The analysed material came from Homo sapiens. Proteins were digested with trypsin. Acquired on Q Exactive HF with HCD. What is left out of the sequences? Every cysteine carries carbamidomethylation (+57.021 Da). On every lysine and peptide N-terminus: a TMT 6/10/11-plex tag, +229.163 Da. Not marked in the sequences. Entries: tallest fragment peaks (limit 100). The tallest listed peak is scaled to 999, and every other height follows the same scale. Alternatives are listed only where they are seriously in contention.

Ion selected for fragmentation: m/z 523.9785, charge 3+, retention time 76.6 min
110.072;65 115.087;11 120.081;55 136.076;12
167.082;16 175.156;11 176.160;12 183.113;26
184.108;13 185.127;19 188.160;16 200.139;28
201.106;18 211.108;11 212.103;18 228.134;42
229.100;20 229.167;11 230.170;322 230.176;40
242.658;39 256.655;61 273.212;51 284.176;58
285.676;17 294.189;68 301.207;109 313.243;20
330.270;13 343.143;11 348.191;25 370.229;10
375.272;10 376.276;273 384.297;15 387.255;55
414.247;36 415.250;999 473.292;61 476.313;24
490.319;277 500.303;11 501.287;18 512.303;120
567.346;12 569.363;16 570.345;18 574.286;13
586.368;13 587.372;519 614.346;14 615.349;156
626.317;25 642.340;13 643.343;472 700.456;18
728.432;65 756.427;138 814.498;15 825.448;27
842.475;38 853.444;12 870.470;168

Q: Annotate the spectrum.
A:
* 376.276 = y1
* 490.319 = y2
* 587.372 = y3
* 294.189 = y3(2+)
* 700.456 = y4
* 814.498 = y5
* 301.207 = b1
* 415.250 = b2
* 512.303 = b3
* 643.343 = b4
* 756.427 = b5
* 870.470 = b6
* 473.292 = y2-NH3
* 569.363 = y3-H2O
* 570.345 = y3-NH3
* 285.676 = y3-NH3(2+)
* 626.317 = b4-NH3
* 853.444 = b6-NH3
* 273.212 = a1
* 387.255 = a2
* 615.349 = a4
* 728.432 = a5
* 842.475 = a6
* 184.108 = internal NP-CO
* 200.139 = internal LN-CO
* 201.106 = internal PM-CO
* 212.103 = internal NP
* 228.134 = internal LN
* 229.100 = internal PM
* 343.143 = internal NPM
* 230.170 = cleaved tag

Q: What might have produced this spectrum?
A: ANPMLNLPNK (secure)

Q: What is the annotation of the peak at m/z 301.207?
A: It is b1 at m/z 301.207: the first residue (A), charge 1+.